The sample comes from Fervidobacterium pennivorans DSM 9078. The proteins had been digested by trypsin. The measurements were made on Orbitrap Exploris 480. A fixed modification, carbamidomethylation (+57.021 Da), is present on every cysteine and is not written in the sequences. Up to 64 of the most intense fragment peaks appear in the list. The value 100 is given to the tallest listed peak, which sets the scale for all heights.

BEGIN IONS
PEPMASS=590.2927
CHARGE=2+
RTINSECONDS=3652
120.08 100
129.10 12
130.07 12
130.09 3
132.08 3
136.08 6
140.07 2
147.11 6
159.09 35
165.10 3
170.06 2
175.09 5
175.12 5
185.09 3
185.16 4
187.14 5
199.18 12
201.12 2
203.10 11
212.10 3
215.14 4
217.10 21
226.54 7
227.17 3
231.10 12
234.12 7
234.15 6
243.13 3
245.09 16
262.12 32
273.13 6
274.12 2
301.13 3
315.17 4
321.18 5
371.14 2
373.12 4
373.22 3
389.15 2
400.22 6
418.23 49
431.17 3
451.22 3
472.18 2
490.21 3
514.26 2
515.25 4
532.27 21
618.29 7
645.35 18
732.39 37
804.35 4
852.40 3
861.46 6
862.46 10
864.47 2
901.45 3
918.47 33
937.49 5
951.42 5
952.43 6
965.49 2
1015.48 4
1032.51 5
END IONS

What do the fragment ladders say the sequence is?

The precursor's neutral mass is 1178.571 Da, given m/z 590.2927 and charge 2+.

y ladder, read from the C-terminal end, beginning with water plus a proton (19.018):
y1 147.11: +128.09 = K
y3 321.18: +174.07 = tentatively S + S
y4 418.23: +97.05 = P
y5 532.27: +114.04 = N
y6 645.35: +113.08 = L/I
y7 732.39: +87.04 = S
y8 918.47: +186.08 = W
y9 1032.51: +114.04 = N
From the last y ion up to MH+: 147.07 = F

These steps get as far as FNWSLNP[174.07 Da]K, leaving the gaps open. Read L as L or I.

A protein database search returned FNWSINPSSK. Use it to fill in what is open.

The gap of 174.07 is SS, calculated 174.064.
Calculated mass 1178.572 Da; observed 1178.571 Da.

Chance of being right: 99%
What each peak is:
120.08 → immonium F
129.10 → y1-H2O
130.09 → y1-NH3
147.11 → y1
159.09 → immonium W
185.09 → int(PS)
201.12 → int(SI)
212.10 → int(NP)
245.09 → b2-NH3
262.12 → b2
273.13 → int(NW-CO)
274.12 → int(WS)
301.13 → int(NW)
315.17 → int(SIN)
321.18 → y3
400.22 → y4-H2O
418.23 → y4
431.17 → b3-NH3
451.22 → y8-NH3²⁺
514.26 → y5-H2O
515.25 → y5-NH3
532.27 → y5
645.35 → y6
732.39 → y7
918.47 → y8
1032.51 → y9